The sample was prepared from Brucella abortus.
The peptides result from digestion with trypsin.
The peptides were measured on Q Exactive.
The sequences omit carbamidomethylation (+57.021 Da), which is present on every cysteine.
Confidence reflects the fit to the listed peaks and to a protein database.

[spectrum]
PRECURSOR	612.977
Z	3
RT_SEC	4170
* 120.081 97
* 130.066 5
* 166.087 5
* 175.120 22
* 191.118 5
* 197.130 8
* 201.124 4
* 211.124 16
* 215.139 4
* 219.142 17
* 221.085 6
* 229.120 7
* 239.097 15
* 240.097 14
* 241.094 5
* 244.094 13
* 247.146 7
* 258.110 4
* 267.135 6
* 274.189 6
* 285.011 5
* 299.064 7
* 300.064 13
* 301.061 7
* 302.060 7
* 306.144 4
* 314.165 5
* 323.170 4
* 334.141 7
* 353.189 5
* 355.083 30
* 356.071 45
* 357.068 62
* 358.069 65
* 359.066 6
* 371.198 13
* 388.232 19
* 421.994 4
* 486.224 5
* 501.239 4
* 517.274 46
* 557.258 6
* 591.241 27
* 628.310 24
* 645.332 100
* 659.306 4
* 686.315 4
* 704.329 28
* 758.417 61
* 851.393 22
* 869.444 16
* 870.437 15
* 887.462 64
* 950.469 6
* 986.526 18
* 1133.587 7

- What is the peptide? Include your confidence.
  1. FADQEIFVEIQENVR: near certain, 99%

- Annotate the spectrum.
  120.081 is imm(F) | 175.120 is y1 | 191.118 is a2 | 201.124 is internal-VE-CO | 229.120 is internal-VE | 240.097 is internal-QE-H2O | 244.094 is internal-DQ | 247.146 is internal-FV | 258.110 is internal-QE | 274.189 is y2 | 306.144 is a3 | 314.165 is y5-H2O^2 | 323.170 is y5^2 | 334.141 is b3 | 371.198 is y3-NH3 | 388.232 is y3 | 486.224 is internal-DQEI | 517.274 is y4 | 591.241 is b5 | 628.310 is y5-NH3 | 645.332 is y5 | 686.315 is b6-H2O | 704.329 is b6 | 758.417 is y6 | 851.393 is b7 | 869.444 is y7-H2O | 870.437 is y7-NH3 | 887.462 is y7 | 950.469 is b8 | 986.526 is y8 | 1133.587 is y9